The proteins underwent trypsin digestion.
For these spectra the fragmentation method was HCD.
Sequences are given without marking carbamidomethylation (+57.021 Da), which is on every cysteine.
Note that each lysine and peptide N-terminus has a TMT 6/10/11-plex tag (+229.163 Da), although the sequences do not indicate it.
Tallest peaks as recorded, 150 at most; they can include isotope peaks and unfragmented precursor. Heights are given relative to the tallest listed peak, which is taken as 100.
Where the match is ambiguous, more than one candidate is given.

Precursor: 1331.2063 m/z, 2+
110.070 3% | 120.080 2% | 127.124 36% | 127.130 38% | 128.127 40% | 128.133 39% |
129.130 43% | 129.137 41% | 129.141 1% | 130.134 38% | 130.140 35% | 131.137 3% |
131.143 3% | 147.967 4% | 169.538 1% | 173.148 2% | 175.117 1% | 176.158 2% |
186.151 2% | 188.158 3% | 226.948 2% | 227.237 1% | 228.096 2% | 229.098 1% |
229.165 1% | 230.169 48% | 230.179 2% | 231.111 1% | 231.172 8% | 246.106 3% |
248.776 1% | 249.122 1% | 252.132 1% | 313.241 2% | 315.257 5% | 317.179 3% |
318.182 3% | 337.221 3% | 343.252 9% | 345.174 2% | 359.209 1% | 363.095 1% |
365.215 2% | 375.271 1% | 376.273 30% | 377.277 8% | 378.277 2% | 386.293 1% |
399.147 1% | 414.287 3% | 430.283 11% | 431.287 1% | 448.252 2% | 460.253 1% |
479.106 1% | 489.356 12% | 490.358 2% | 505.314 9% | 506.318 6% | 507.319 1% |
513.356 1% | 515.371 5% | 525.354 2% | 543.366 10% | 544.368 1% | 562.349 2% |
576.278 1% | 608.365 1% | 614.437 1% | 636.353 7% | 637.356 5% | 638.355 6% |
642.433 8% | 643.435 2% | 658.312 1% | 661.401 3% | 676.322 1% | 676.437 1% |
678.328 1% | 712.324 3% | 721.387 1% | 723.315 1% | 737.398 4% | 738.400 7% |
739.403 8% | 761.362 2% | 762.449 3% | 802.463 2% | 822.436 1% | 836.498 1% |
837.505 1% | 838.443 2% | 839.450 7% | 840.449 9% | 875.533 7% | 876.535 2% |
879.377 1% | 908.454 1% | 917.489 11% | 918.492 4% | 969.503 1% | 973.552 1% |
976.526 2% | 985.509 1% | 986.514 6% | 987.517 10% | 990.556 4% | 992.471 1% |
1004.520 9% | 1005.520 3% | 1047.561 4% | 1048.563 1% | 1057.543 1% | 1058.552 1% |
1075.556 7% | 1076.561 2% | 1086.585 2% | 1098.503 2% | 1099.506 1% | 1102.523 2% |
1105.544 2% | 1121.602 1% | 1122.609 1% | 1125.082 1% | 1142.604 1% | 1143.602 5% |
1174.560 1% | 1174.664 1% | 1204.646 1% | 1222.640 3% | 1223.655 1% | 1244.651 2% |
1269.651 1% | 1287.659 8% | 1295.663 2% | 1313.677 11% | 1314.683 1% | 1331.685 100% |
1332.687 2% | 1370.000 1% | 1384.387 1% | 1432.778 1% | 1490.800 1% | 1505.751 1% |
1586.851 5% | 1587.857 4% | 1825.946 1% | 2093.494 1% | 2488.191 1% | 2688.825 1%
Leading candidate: LSLVCDSAPGPITMDLTGDLK, 0.99
Molecular formula: C110[13C]8H199N25[15N]2O37S2
Explained intensity: 64%
Bond coverage: 17 of 20
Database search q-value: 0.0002
Observed mass: 2660.398 Da
Residues the ladder does not order: P9-G10, P11-I12, G18-D19
Peak labels:
m/z 127.124: tag reporter
m/z 127.130: tag reporter
m/z 128.127: tag reporter
m/z 128.133: tag reporter
m/z 129.130: tag reporter
m/z 129.137: tag reporter
m/z 129.141: tag reporter
m/z 130.134: tag reporter
m/z 130.140: tag reporter
m/z 131.137: tag reporter
m/z 131.143: tag reporter
m/z 230.169: cleaved tag
m/z 231.172: cleaved tag M+1
m/z 252.132: internal PGP
m/z 315.257: a1
m/z 343.252: b1
m/z 363.095: internal CDS
m/z 365.215: internal PGPI
m/z 376.273: y1
m/z 377.277: y1 M+1
m/z 378.277: y1 M+2
m/z 430.283: b2
m/z 431.287: b2 M+1
m/z 489.356: y2
m/z 490.358: y2 M+1
m/z 515.371: a3
m/z 525.354: b3-H2O
m/z 543.366: b3
m/z 544.368: b3 M+1
m/z 614.437: a4
m/z 642.433: b4
m/z 643.435: b4 M+1
m/z 661.401: y4
m/z 762.449: y5
m/z 802.463: b5
m/z 875.533: y6
m/z 876.535: y6 M+1
m/z 917.489: b6
m/z 918.492: b6 M+1
m/z 976.526: a7
m/z 986.514: b7-H2O
m/z 990.556: y7
m/z 1004.520: b7
m/z 1005.520: b7 M+1
m/z 1047.561: a8
m/z 1048.563: a8 M+1
m/z 1057.543: b8-H2O
m/z 1058.552: b8-H2O M+1
m/z 1075.556: b8
m/z 1076.561: b8 M+1
m/z 1121.602: y8
m/z 1122.609: y8 M+1
m/z 1222.640: y9
m/z 1432.778: y11
m/z 1586.851: y13
m/z 1587.857: y13 M+1